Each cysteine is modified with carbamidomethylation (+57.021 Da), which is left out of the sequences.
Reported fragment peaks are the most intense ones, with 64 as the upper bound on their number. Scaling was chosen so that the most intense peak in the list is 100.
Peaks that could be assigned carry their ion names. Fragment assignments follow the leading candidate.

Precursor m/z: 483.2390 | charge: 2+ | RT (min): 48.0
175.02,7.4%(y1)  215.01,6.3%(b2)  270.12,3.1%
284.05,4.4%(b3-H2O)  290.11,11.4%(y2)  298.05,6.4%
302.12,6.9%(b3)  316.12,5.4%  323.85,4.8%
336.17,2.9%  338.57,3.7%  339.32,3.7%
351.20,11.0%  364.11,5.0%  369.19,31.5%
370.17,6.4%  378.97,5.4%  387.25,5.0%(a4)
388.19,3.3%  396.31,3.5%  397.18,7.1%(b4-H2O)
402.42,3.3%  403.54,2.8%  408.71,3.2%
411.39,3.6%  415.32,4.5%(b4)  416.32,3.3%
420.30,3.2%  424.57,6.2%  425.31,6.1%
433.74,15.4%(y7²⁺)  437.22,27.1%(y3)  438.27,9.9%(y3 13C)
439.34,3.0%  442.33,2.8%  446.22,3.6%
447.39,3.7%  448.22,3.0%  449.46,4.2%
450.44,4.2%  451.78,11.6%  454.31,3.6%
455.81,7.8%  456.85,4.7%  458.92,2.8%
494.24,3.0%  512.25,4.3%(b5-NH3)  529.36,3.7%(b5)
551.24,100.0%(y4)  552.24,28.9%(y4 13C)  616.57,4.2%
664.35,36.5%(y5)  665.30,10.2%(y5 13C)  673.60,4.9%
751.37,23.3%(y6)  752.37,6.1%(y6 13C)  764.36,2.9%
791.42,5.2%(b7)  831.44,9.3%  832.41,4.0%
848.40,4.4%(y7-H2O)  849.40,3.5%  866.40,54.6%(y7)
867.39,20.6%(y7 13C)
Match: VN(deam)SINFDR
Probability: 0.99
Modifications: deamidation on N2 | Calculated monoisotopic mass: 964.4614 Da | Mass error: +2.1 ppm | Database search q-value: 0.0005 | Protein: PB1 domain-containing protein (mhp683, Q5ZZM4) | Protein positions: 451-458 | Protein's organism: Mesomycoplasma hyopneumoniae | Observed mass: 964.463 Da

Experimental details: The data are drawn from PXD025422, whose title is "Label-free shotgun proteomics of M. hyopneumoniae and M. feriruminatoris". Species listed for the study: Mesomycoplasma hyopneumoniae 232 and Mycoplasma feriruminatoris. Sample details: strain: 232; material: cells; medium: Hayflick medium without glucose with 0.5% sodium pyruvate; time: 48 h growth. The proteins had been digested by trypsin. Run on LTQ Orbitrap Velos, fragmented with CID. Fragment m/z values are accurate only to about 0.5.